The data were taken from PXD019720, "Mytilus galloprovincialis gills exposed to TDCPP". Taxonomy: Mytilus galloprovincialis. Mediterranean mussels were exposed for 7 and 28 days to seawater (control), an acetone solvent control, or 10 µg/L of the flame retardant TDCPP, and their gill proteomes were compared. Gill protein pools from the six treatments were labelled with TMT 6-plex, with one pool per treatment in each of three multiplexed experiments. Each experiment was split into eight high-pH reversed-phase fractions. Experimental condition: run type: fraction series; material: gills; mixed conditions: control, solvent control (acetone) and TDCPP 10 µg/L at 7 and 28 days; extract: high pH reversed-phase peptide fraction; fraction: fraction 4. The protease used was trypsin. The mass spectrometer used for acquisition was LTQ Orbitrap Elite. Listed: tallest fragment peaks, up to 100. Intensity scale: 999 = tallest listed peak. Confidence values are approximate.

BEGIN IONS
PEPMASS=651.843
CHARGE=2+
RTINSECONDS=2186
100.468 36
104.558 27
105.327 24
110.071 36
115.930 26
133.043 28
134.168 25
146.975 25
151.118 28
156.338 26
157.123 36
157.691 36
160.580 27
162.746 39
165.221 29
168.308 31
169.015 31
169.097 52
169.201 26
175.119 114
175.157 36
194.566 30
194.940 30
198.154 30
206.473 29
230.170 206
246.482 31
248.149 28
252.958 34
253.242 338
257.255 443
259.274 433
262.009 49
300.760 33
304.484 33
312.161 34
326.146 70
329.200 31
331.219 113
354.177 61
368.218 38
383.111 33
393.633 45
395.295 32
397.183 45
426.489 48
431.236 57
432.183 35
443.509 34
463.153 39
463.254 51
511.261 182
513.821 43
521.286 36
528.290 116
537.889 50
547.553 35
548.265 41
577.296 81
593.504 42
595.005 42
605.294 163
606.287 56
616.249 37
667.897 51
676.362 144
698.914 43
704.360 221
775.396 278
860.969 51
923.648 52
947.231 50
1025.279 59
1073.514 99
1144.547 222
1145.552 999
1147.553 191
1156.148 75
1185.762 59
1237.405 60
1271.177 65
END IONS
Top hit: [+229.1629]-TC[+57.0215]NVAPAGQR - confident, 99%
Modifications: a TMT 6/10/11-plex tag on the N-terminus and carbamidomethylation on C2 | Protein match: ADAM17 membrane-proximal domain-containing protein (AM593_03855, A0A3L5TSX0) | Protein's organism: Mytilus galloprovincialis | Neutral mass: 1301.671 Da | Order not fixed by the main ion series: C2-N3, A7-Q9
Fragment annotation: 133.04 imm. C(cam), 175.12 y(1), 230.17 intact tag, 331.22 b(1), 431.24 y(4), 463.25 a(2), 511.26 y(5)-NH3, 528.29 y(5), 577.30 a(3), 605.29 b(3), 676.36 a(4), 704.36 b(4), 775.40 b(5)